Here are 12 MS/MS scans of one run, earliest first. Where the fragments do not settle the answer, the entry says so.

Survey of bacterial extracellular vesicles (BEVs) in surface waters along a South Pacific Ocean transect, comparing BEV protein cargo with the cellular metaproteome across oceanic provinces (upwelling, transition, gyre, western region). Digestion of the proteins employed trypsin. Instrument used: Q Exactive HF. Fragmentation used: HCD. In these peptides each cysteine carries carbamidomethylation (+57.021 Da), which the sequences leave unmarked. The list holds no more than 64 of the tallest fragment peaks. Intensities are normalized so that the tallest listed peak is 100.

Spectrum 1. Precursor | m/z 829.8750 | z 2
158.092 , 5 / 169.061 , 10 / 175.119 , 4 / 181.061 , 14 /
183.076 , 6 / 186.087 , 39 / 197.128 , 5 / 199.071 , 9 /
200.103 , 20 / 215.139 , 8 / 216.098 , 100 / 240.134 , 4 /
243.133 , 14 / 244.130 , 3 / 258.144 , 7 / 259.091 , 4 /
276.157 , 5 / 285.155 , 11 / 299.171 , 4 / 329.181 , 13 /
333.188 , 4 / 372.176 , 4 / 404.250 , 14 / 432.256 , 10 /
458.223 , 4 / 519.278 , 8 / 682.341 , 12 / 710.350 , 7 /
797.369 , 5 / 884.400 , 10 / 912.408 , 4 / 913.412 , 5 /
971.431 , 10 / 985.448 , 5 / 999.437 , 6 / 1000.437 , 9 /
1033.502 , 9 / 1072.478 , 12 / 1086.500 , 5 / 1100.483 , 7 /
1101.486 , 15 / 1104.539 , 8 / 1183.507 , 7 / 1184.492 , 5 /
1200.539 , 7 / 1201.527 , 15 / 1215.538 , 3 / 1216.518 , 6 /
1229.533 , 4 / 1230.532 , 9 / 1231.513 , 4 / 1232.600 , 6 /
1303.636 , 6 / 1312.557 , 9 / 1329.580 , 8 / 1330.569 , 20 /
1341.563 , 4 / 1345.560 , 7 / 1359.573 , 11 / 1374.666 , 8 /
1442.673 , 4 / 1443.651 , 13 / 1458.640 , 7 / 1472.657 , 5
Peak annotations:
m/z 276.157: y2 +EK
m/z 432.256: y3 +R
m/z 710.350: y5 +YD
m/z 912.408: y7 +SD
m/z 999.437: y8 +S
m/z 1100.483: y9 +T
m/z 1229.533: y10 +E
m/z 186.087: b2 +GQ
m/z 299.171: b3 +I
m/z 258.144: y2-H2O
m/z 169.061: b2-NH3
m/z 158.092: a2
m/z 913.412: y7 isotope
m/z 1000.437: y8 isotope
m/z 1101.486: y9 isotope
m/z 1230.532: y10 isotope
Candidates:
1. GQIEETSSDYDREK selected as M+2 (99%)
Mods: none
Calculated monoisotopic mass: 1655.7275 Da
Intensity explained: 23%

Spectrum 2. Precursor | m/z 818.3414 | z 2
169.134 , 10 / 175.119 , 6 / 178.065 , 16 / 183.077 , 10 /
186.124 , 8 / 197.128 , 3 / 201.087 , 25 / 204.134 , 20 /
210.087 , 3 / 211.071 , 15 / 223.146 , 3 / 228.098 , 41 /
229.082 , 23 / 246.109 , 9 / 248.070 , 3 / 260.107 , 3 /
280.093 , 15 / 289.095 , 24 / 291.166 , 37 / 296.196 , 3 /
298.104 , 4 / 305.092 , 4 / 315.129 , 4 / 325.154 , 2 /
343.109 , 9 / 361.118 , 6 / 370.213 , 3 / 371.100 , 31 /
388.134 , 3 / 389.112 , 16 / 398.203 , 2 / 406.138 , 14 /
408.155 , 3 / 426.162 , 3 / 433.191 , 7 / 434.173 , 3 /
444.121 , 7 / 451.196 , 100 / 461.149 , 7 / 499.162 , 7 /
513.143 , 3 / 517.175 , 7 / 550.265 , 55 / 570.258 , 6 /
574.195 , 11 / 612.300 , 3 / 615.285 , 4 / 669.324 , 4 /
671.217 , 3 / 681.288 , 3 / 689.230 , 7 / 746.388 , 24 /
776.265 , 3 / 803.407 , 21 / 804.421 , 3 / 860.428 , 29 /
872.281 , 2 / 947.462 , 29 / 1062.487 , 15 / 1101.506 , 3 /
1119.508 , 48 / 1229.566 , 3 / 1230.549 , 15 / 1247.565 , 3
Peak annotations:
m/z 204.134: y2 +GK
m/z 291.166: y3 +S
m/z 451.196: y4 +C
m/z 550.265: y5 +V
m/z 746.388: y7 +PV
m/z 803.407: y8 +G
m/z 860.428: y9 +G
m/z 947.462: y10 +S
m/z 1062.487: y11 +D
m/z 1119.508: y12 +G
m/z 1247.565: y13 +Q
m/z 229.082: b2 +[Delta:H(2)C(2)]-DS
m/z 389.112: b3 +C
m/z 517.175: b4 +Q
m/z 574.195: b5 +G
m/z 186.124: y2-H2O
m/z 433.191: y4-H2O
m/z 434.173: y4-NH3
m/z 1101.506: y12-H2O
m/z 1229.566: y13-H2O
m/z 1230.549: y13-NH3
m/z 615.285: y13-H2O 2+
m/z 211.071: b2-H2O
m/z 371.100: b3-H2O
m/z 499.162: b4-H2O
m/z 872.281: b9-H2O
m/z 201.087: a2
m/z 361.118: a3
m/z 169.134: int PV-CO
m/z 197.128: int PV
m/z 248.070: int SC
m/z 260.107: int VC
m/z 289.095: int CQ
m/z 296.196: int PVV
m/z 305.092: int CSG
Candidates:
1. [Delta:H(2)C(2)]-DSCQGDSGGPVVCSGK (85%)
Mods: an acetaldehyde adduct on the N-terminus
Calculated monoisotopic mass: 1634.6665 Da
Intensity explained: 76%

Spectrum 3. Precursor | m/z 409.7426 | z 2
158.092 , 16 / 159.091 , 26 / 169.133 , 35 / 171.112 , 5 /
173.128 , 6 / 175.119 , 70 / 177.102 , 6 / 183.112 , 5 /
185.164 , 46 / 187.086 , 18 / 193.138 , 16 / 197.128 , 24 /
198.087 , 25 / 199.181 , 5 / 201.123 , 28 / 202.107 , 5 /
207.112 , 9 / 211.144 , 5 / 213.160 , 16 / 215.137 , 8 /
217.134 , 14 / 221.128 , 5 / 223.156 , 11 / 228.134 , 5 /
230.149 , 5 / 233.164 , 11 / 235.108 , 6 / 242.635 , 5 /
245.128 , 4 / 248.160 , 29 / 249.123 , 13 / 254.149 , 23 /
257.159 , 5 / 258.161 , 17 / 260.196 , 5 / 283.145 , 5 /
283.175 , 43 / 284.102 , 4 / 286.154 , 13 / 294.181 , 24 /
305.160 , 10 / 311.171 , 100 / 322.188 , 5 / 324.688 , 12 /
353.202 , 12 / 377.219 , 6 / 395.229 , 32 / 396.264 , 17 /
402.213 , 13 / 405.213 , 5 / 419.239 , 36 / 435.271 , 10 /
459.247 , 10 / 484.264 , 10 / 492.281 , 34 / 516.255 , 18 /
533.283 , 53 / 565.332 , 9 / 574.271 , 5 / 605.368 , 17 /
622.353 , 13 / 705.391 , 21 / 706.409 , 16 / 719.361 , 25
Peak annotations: no assignments
Candidates: no peptide assigned

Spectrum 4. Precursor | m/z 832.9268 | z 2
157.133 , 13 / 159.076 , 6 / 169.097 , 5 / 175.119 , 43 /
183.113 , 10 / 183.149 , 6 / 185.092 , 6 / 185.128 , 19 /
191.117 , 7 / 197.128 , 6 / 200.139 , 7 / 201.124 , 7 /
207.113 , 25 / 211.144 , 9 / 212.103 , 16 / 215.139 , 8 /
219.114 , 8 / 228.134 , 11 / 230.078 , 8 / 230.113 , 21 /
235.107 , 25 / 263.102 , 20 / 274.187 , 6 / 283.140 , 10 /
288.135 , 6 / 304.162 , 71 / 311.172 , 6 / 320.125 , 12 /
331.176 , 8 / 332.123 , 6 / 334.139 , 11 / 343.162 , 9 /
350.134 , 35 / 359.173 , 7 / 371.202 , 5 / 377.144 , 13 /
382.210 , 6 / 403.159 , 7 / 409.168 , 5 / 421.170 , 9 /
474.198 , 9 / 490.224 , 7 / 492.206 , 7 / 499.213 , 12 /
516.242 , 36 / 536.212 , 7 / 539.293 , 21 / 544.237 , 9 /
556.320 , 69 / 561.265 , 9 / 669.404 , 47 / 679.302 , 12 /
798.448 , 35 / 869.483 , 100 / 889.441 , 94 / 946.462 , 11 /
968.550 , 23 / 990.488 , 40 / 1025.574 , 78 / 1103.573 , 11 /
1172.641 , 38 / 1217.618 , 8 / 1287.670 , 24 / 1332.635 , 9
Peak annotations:
m/z 175.119: y1 +R
m/z 304.162: y2 +E
m/z 516.242: y4 +PD
m/z 679.302: y5 +Y
m/z 889.441: y7 +PL
m/z 990.488: y8 +T
m/z 1103.573: y9 +L
m/z 1217.618: y10 +N
m/z 561.265: b5
m/z 499.213: y4-NH3
m/z 544.237: b5-NH3
Candidates:
1. VAFENLTPLYPDER selected as M+1 (90%)
Mods: none
Calculated monoisotopic mass: 1662.8253 Da
Intensity explained: 28%

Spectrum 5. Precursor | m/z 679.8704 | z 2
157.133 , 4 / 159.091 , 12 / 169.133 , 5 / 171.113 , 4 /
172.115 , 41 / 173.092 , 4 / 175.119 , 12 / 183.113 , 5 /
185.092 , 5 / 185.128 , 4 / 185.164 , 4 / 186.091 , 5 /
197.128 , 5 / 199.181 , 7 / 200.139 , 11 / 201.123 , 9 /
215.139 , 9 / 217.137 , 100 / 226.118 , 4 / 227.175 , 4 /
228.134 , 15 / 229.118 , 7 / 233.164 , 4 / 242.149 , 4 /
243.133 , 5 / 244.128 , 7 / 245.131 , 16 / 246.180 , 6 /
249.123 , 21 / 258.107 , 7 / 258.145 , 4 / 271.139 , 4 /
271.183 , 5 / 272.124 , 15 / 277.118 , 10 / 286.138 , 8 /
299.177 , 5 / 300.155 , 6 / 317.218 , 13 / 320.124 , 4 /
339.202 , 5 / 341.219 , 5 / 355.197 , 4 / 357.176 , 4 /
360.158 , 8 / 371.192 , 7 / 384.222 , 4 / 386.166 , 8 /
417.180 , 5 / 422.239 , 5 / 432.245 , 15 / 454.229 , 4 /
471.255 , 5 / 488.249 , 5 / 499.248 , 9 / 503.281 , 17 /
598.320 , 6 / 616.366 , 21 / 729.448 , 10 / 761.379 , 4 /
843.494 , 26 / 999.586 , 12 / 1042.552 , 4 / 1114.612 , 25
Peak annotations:
m/z 246.180: y2 +VK
m/z 317.218: y3 +A
m/z 432.245: y4 +D
m/z 503.281: y5 +A
m/z 616.366: y6 +L
m/z 729.448: y7 +I
m/z 843.494: y8 +N
m/z 999.586: y10 +GV
m/z 1114.612: y11 +N[Deamidated]
m/z 245.131: b2 +ML
m/z 360.158: b3 +N[Deamidated]
m/z 417.180: b4 +G
m/z 217.137: a2
m/z 157.133: int LA-CO
m/z 171.113: int AV
m/z 185.128: int LA
m/z 199.181: int IL-CO
m/z 200.139: int NI-CO
m/z 201.123: int LN[Deamidated]-CO
m/z 227.175: int IL
m/z 228.134: int NI
m/z 229.118: int LN[Deamidated]
m/z 258.107: int ADA
m/z 271.139: int GVN
m/z 272.124: int N[Deamidated]GV
m/z 286.138: int LN[Deamidated]G
m/z 300.155: int LAD
m/z 341.219: int NIL
m/z 357.176: int ADAV
m/z 371.192: int LADA
m/z 384.222: int GVNI
m/z 386.166: int N[Deamidated]GVN
Candidates:
1. MLN[Deamidated]GVNILADAVK (99%)
Mods: deamidation on N3
Calculated monoisotopic mass: 1357.7275 Da
Intensity explained: 64%

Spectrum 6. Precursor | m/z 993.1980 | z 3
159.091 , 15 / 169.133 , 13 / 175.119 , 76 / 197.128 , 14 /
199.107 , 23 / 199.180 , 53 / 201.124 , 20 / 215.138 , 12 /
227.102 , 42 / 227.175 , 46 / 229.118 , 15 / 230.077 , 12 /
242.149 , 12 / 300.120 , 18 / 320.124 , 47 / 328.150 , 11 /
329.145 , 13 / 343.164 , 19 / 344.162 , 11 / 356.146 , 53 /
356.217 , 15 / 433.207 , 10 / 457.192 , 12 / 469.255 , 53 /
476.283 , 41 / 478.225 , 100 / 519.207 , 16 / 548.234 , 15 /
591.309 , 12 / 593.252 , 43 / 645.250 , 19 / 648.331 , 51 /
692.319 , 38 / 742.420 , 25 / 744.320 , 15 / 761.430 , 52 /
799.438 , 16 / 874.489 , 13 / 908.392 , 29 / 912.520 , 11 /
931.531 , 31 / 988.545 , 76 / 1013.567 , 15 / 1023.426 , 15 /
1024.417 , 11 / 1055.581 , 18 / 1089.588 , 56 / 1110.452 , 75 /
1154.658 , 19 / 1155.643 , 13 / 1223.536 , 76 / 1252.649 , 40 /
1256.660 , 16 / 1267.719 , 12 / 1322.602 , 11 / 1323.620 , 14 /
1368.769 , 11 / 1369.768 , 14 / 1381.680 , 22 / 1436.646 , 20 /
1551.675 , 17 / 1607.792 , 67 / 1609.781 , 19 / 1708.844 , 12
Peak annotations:
m/z 175.119: y1 +R
m/z 476.283: y4 +LTS
m/z 591.309: y5 +D
m/z 648.331: y6 +G
m/z 874.489: y8 +II
m/z 931.531: y9 +G
m/z 988.545: y10 +G
m/z 1089.588: y11 +T
m/z 1252.649: y12 +Y
m/z 1381.680: y13 +E
m/z 1607.792: y15 +PE
m/z 1708.844: y16 +T
m/z 227.175: b2 +LL
m/z 356.217: b3 +E
m/z 1055.581: b9
m/z 1154.658: b10 +V
m/z 1267.719: b11 +I
m/z 1368.769: b12 +T
m/z 199.180: a2
m/z 169.133: int PV-CO
m/z 197.128: int PV
m/z 199.107: int TP
m/z 201.124: int VE-CO
m/z 215.138: int IT
m/z 227.102: int EP
m/z 229.118: int VE
m/z 328.150: int TPE
m/z 344.162: int PVM[Oxidation]
m/z 356.146: int PEE
m/z 457.192: int TPEE
m/z 519.207: int PEEY
m/z 1369.768: b12 isotope
Candidates:
1. LLEPVM[Oxidation]KVEVITPEEYTGGIIGDLTSR selected as M+2 (98%)
Mods: oxidation on M6
Calculated monoisotopic mass: 2974.5573 Da
Intensity explained: 52%

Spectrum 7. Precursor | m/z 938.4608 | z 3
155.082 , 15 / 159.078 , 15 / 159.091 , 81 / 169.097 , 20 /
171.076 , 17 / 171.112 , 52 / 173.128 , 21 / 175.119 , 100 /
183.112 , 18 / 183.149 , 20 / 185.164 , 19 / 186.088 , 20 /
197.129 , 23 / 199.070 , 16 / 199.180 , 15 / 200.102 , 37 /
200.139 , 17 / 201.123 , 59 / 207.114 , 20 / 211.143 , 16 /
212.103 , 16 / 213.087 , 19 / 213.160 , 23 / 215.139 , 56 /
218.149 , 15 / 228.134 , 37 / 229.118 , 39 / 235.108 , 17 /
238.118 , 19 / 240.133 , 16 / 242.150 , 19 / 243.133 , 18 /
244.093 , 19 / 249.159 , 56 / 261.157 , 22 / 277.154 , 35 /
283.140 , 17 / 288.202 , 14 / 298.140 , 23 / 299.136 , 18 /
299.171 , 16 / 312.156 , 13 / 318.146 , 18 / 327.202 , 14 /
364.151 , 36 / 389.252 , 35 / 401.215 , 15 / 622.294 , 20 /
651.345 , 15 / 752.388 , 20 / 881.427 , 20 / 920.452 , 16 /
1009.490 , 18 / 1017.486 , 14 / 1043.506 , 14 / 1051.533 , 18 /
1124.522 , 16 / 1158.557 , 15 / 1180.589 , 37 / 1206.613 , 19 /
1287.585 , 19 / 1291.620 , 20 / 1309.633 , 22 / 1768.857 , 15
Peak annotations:
m/z 175.119: y1 +R
m/z 389.252: y3 +LT
m/z 651.345: y5 +FD
m/z 752.388: y6 +T
m/z 881.427: y7 +E
m/z 1051.533: y9 +IG
m/z 1180.589: y10 +E
m/z 1309.633: y11 +E
m/z 277.154: b2 +LY
m/z 920.452: y8-H2O
m/z 1291.620: y11-H2O
m/z 249.159: a2
m/z 242.150: int GLA
m/z 364.151: int TFD
Candidates:
1. LYFGLADQHPM[Oxidation]TLEEIGETFDLTR selected as M+1 (85%)
Mods: oxidation on M11
Calculated monoisotopic mass: 2811.3425 Da
Intensity explained: 29%

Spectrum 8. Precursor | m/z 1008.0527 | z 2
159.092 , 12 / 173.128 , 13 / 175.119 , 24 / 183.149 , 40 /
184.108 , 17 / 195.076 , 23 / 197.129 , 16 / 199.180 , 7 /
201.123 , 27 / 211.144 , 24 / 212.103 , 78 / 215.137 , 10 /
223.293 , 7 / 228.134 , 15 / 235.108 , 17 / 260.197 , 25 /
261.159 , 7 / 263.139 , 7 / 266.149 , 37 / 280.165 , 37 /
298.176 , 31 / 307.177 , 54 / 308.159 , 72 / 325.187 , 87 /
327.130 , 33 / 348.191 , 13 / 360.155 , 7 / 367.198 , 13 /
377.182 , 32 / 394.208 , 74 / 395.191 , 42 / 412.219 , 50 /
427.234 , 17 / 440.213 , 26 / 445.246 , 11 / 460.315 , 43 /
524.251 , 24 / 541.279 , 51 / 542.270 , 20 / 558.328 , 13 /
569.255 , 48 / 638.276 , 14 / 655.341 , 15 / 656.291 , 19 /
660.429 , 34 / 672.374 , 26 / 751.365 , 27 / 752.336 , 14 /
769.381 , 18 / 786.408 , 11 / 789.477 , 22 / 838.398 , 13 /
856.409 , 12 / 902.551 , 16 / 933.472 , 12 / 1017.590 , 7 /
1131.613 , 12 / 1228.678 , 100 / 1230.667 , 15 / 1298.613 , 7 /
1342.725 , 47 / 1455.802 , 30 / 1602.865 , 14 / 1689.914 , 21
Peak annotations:
m/z 260.197: y2 +LK
m/z 460.315: y4 +SI
m/z 660.429: y6 +SI
m/z 789.477: y7 +E
m/z 902.551: y8 +I
m/z 1017.590: y9 +D
m/z 1131.613: y10 +N
m/z 1228.678: y11 +P
m/z 1342.725: y12 +N
m/z 1455.802: y13 +L
m/z 1602.865: y14 +F
m/z 1689.914: y15 +S
m/z 212.103: b2 +NP
m/z 325.187: b3 +L
m/z 412.219: b4 +S
m/z 672.374: b6 +FL
m/z 786.408: b7 +N
m/z 195.076: b2-NH3
m/z 307.177: b3-H2O
m/z 308.159: b3-NH3
m/z 394.208: b4-H2O
m/z 395.191: b4-NH3
m/z 541.279: b5-H2O
m/z 542.270: b5-NH3
m/z 655.341: b6-NH3
m/z 769.381: b7-NH3
m/z 184.108: a2
m/z 173.128: int LS-CO
m/z 183.149: int PL-CO
m/z 201.123: int LS
m/z 211.144: int PL
m/z 228.134: int LN
m/z 235.108: int SF
m/z 261.159: int FL
m/z 280.165: int PLS-H2O
m/z 298.176: int PLS
m/z 327.130: int PND
m/z 348.191: int LSF
m/z 440.213: int PNDI
m/z 445.246: int PLSF
m/z 558.328: int PLSFL
m/z 569.255: int PNDIE
m/z 656.291: int PNDIES
Candidates:
1. NPLSFLNPNDIESISILK selected as M+1 (99%)
Mods: none
Calculated monoisotopic mass: 2013.0783 Da
Intensity explained: 81%

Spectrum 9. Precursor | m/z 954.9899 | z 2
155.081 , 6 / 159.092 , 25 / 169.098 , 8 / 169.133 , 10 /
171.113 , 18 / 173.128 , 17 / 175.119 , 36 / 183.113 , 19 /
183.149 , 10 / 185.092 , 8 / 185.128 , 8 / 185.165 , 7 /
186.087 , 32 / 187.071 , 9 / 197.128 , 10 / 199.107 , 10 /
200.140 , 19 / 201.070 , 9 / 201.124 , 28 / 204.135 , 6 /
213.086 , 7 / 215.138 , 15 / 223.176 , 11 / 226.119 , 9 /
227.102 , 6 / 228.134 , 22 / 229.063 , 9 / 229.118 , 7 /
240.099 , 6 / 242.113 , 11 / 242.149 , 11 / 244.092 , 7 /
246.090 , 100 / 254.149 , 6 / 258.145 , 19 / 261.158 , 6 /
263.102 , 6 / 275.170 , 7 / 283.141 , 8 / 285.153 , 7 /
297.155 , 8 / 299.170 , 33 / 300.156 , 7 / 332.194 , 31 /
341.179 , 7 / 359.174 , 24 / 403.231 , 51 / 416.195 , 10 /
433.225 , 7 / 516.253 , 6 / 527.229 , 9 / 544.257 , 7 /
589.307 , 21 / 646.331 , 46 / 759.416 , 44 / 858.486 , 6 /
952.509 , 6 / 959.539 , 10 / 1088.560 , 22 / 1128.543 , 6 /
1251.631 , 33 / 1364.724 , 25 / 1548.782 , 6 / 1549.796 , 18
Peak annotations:
m/z 275.170: y2 +QK
m/z 332.194: y3 +G
m/z 403.231: y4 +A
m/z 589.307: y5 +W
m/z 646.331: y6 +G
m/z 759.416: y7 +L
m/z 858.486: y8 +V
m/z 959.539: y9 +T
m/z 1088.560: y10 +E
m/z 1251.631: y11 +Y
m/z 1364.724: y12 +I
m/z 1549.796: y14 +GQ
m/z 246.090: b2 +MN
m/z 359.174: b3 +I
m/z 416.195: b4 +G
m/z 544.257: b5 +Q
m/z 258.145: y2-NH3
m/z 229.063: b2-NH3
m/z 527.229: b5-NH3
m/z 171.113: int IG
m/z 173.128: int TV-CO
m/z 183.113: int TV-H2O
m/z 186.087: int GQ
m/z 200.140: int NI-CO
m/z 201.124: int TV
m/z 228.134: int NI
m/z 242.149: int QI
m/z 285.153: int NIG
m/z 299.170: int IGQ
m/z 159.092: Imm-W
Candidates:
1. MNIGQIYETVLGWAGQK selected as M+1 (99%)
Mods: none
Calculated monoisotopic mass: 1906.9611 Da
Intensity explained: 71%

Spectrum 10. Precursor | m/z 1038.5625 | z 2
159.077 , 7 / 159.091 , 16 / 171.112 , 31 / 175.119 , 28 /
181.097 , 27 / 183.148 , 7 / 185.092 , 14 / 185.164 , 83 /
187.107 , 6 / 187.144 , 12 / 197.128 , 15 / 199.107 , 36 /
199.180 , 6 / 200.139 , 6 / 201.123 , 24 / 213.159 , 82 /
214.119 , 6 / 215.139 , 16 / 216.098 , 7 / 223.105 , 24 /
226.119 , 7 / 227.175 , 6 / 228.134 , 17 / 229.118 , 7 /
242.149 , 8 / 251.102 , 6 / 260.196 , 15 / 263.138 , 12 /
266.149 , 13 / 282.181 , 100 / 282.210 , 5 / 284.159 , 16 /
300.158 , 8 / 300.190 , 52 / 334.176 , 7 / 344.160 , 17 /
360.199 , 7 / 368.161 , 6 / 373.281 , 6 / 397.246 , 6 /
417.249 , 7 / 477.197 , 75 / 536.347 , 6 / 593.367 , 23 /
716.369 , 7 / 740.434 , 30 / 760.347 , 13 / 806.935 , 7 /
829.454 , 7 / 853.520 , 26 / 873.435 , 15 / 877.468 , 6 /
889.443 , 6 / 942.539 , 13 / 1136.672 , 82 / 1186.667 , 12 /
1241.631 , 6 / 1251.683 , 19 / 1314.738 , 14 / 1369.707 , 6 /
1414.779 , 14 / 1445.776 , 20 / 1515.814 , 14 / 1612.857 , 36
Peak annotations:
m/z 260.196: y2 +LK
m/z 373.281: y3 +L
m/z 536.347: y4 +Y
m/z 593.367: y5 +G
m/z 740.434: y6 +F
m/z 853.520: y7 +I
m/z 1136.672: y10 +PSV
m/z 1251.683: y11 +D
m/z 1414.779: y12 +Y
m/z 1515.814: y13 +T
m/z 1612.857: y14 +P
m/z 806.935: y14 2+
m/z 213.159: b2 +VI
m/z 300.190: b3 +S
m/z 282.181: b3-H2O
m/z 185.164: a2
m/z 171.112: int PT-CO
m/z 181.097: int PT-H2O
m/z 185.092: int PS
m/z 187.107: int SV
m/z 199.107: int PT
m/z 199.180: int LL-CO
m/z 201.123: int IS
m/z 223.105: int SY-CO
m/z 227.175: int LL
m/z 251.102: int SY
m/z 266.149: int PSV-H2O
m/z 284.159: int PSV
m/z 334.176: int GYL
m/z 368.161: int FGY
m/z 397.246: int PSVI
m/z 417.249: int VIFG
m/z 477.197: int PTYD
Candidates:
1. VISYPTYDPSVIFGYLLK selected as M+1 (99%)
Mods: none
Calculated monoisotopic mass: 2074.1027 Da
Intensity explained: 73%

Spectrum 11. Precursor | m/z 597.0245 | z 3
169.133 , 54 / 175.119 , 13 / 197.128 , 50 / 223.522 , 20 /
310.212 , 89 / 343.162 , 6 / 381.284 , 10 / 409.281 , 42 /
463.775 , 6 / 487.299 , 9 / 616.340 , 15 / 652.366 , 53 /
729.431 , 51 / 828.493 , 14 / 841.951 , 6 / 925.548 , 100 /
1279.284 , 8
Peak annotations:
m/z 175.119: y1 +R
m/z 487.299: y4 +QIA
m/z 616.340: y5 +E
m/z 729.431: y6 +L
m/z 828.493: y7 +V
m/z 925.548: y8 +P
m/z 197.128: b2 +[Delta:H(2)C(2)]-IG
m/z 310.212: b3 +L
m/z 409.281: b4 +V
m/z 652.366: b6 +QD
m/z 169.133: a2
m/z 381.284: a4
m/z 343.162: int VQD
Candidates:
1. [Delta:H(2)C(2)]-IGLVQDLVPVLEQIAR (90%)
Mods: an acetaldehyde adduct on the N-terminus
Calculated monoisotopic mass: 1788.0509 Da
Intensity explained: 93%

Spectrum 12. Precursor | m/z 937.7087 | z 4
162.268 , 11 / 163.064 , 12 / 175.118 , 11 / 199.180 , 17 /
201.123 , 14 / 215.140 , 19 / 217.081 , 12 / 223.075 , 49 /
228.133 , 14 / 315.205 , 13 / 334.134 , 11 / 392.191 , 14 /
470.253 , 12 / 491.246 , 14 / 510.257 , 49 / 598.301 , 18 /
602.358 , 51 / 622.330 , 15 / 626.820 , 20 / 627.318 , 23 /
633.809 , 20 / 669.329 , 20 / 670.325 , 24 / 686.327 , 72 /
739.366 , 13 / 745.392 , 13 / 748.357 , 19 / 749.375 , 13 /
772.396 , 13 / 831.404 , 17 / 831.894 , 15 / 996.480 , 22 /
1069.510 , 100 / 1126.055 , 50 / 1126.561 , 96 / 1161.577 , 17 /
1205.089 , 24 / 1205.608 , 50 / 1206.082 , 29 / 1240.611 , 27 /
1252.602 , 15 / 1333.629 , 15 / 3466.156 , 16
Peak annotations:
m/z 175.118: y1 +R
m/z 602.358: y6
m/z 626.820: y11 2+
m/z 831.404: y14 2+ +FFD
m/z 1069.510: y18 2+
m/z 1126.055: y19 2+ +L
m/z 1161.577: y20 2+ +A
m/z 1205.089: y21 2+ +S
m/z 1240.611: y22 2+ +A
m/z 1333.629: y24 2+ +DA
m/z 686.327: b6
m/z 392.191: b7 2+ +P
m/z 491.246: b9 2+ +PT
m/z 598.301: b11 2+ +VD
m/z 633.809: b12 2+ +A
m/z 669.329: b13 2+ +A
m/z 748.357: b15 2+ +SA
m/z 510.257: y9-NH3 2+
m/z 622.330: b6-CH4SO
m/z 739.366: b15-H2O 2+
m/z 201.123: int TV
m/z 215.140: int TL
m/z 217.081: int DT
m/z 228.133: int AVG
m/z 627.318: y11 2+ isotope
m/z 1126.561: y19 2+ isotope
Candidates:
1. VM[Oxidation]RPGEPPTVDAASALFDTLFFDSERYDLSAVGR selected as M+2 (85%)
2. VMRP[Oxidation]GEPPTVDAASALFDTLFFDSERYDLSAVGR selected as M+2 (5%)
The doubt is over which residue is modified.
Mods: oxidation on M2
Calculated monoisotopic mass: 3744.8094 Da
Intensity explained: 70%